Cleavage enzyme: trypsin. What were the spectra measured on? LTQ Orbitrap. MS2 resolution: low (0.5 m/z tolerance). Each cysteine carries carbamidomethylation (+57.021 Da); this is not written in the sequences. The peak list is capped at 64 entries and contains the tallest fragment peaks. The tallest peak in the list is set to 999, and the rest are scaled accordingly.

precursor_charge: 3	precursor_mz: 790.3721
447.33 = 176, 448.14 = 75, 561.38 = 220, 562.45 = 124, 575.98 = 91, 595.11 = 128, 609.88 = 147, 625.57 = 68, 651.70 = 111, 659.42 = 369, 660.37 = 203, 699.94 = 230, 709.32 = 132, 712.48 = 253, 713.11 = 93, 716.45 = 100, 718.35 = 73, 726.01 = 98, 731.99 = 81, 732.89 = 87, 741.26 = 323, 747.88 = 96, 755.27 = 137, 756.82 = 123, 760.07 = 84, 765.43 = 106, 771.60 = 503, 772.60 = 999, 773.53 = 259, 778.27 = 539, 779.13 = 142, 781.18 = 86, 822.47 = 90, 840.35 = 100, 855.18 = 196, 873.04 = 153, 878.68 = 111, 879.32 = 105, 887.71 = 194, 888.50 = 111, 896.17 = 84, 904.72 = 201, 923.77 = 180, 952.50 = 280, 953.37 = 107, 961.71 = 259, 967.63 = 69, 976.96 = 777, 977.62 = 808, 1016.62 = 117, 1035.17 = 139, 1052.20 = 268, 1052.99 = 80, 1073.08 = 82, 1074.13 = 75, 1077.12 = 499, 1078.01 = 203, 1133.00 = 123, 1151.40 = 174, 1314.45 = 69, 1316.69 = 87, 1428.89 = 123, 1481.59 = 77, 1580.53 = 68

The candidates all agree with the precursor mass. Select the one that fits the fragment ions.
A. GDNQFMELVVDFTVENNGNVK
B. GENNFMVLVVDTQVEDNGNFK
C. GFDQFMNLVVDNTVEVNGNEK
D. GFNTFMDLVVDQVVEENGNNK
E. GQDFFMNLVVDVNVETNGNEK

Candidate C: GFDQFMNLVVDNTVEVNGNEK. The counts of b and y ions that match are 7 for A, 7 for B, 20 for C, 1 for D and 17 for E.

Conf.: 99%
Peak labels:
- y4, 447.33
- y5, 561.38
- b5, 595.11
- y11 2+, 609.88
- y12 2+, 659.42
- b6-NH3 or y13 2+, 709.32
- b13 2+, 741.26
- y14 2+, 765.43
- y15 2+ or b7-H2O, 822.47
- b7, 840.35
- b16-H2O 2+, 896.17
- y17 2+, 961.71
- b10, 1151.40
- b13, 1481.59
- b14, 1580.53